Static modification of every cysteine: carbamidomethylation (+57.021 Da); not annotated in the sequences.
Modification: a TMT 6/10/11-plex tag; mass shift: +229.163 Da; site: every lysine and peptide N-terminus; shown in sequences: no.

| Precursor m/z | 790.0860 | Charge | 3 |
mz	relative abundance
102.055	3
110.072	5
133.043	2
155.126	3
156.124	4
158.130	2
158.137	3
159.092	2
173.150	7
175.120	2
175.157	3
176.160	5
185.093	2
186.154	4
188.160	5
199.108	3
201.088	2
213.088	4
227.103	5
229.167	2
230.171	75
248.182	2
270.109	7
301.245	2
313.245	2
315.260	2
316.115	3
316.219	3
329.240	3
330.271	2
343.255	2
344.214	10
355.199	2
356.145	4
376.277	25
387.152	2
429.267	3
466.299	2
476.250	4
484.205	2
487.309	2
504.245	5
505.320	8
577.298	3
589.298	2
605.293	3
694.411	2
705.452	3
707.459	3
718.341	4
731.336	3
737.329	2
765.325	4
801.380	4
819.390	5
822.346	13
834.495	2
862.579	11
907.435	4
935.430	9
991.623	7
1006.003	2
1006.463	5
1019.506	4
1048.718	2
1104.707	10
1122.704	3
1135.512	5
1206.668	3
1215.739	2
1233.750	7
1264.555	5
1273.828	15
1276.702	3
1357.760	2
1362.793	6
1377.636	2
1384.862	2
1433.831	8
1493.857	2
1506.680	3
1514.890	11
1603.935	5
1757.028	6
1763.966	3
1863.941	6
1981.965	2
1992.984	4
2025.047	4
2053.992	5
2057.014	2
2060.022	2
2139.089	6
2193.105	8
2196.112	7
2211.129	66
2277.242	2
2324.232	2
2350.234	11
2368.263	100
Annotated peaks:
immonium E: 102.055
immonium C(cam): 133.043
intact tag: 230.171
a1: 316.219
b1: 344.214
y1: 376.277
a2: 476.250
y2-H2O: 487.309
b2: 504.245
y2: 505.320
a3: 577.298
b3: 605.293
a4: 737.329
b4: 765.325
b5: 822.346
y3: 862.579
a6: 907.435
b6: 935.430
y4: 991.623
b7: 1006.463
y5: 1104.707
b8: 1135.512
y6-H2O: 1215.739
y6: 1233.750
b9: 1264.555
y7: 1362.793
b10: 1377.636
y8: 1433.831
b11: 1506.680
y10: 1603.935
y11: 1763.966
b12: 1863.941
b13: 1992.984
y13: 2025.047
prec: 2368.263
Possible identities:
- NCTCGLAEELEKEK [99%]
Modified residues: only the fixed ones | Formula: C91[13C]12H173N22[15N]3O33S2 | Calculated monoisotopic mass: 2367.2383 Da | Mass error: -0.9 ppm | Share of listed intensity explained: 55% | Bond coverage: 13 of 13 | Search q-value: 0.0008 | Source protein: Anamorsin (CIAPIN1, Q6FI81) | Protein positions: 248-261 | Protein's organism: Homo sapiens | Measured neutral mass: 2367.236 Da | Order taken from the database: none

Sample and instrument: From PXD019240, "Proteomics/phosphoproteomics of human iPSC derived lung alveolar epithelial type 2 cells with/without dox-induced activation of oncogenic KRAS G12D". The origin of the sample is Homo sapiens. Conditions of this sample: strain: iPSC line with NKX2-1 GFP and SFTPC tdTomato reporters; material: iPSC-derived alveolar epithelial type 2 cells; genotype: doxycycline-inducible KRAS G12D in AAVS1; extract: whole proteome; tmt mix: doxycycline vs vehicle. Protease: trypsin. What were the spectra measured on? Q Exactive HF-X. Where isotope peaks gave a fragment's charge, it was converted to its singly charged m/z.